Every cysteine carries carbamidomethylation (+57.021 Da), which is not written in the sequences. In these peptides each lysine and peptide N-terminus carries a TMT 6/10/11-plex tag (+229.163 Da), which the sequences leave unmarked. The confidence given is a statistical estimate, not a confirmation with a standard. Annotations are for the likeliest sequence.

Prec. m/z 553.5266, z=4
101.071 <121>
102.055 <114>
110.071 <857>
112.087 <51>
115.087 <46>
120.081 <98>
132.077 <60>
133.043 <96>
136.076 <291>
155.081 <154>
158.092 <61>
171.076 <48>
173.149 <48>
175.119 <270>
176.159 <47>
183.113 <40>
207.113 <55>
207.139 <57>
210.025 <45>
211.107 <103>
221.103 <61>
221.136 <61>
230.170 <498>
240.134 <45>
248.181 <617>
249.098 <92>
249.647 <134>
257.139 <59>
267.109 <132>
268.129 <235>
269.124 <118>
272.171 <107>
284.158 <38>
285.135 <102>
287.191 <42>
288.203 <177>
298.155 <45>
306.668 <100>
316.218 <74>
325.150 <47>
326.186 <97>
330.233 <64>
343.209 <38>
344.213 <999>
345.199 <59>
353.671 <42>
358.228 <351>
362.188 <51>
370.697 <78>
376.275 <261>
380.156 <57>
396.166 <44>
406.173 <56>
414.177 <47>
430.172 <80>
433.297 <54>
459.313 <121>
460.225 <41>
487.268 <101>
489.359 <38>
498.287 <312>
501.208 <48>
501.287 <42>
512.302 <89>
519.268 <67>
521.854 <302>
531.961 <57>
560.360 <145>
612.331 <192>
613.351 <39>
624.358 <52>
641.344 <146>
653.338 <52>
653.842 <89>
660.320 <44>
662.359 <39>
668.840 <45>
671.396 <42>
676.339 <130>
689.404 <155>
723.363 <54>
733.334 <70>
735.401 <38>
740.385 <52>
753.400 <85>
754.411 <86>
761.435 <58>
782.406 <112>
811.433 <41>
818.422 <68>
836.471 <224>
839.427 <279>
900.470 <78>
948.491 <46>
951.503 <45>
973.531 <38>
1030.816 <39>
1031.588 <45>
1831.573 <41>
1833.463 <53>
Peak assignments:
376.275,y1 +K
624.358,y3 +TM[+15.9949]
753.400,y4 +E
900.470,y5 +F
519.268,y6^2+ +H
344.213,b1 +N
498.287,b3 +PG
612.331,b4 +N
740.385,b5 +Q
811.433,b6 +A
459.313,y2-CH4SO
560.360,y3-CH4SO
689.404,y4-CH4SO
836.471,y5-CH4SO
973.531,y6-CH4SO
487.268,y6-CH4SO^2+
723.363,b5-NH3
316.218,a1
269.124,internal PGN
396.166,internal EHF-H2O
414.177,internal EHF
430.172,internal YEH
501.208,internal AYEH
101.071,imm. Q
102.055,imm. E
110.071,imm. H
120.081,imm. F
136.076,imm. Y
230.170,cleaved tag
Shortlist:
- NPGNQAAYEHFETM[+15.9949]K, very high, 99%
Formula: C91[13C]8H149N23[15N]2O30S; Calculated monoisotopic mass: 2210.0832 Da; Matched intensity: 46%; Bonds covered: 10 of 14; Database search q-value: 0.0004; Organism: Mus musculus; Measured neutral mass: 2210.077 Da

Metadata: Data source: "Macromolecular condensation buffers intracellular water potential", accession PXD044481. The sample was obtained from Mus musculus. Primary mouse lung fibroblasts were adapted for two weeks to different temperatures and medium osmolarities to study proteome and phosphoproteome adaptation to changes in water potential. Ten samples (five conditions in duplicate) were TMT-labelled, pooled and fractionated. The sample: material: primary lung fibroblasts; tmt channels: control, hypoosmotic, hyperosmotic, low temperature, high temperature (duplicates) mixed in one run. enzyme=trypsin. These are HCD spectra acquired on Q Exactive.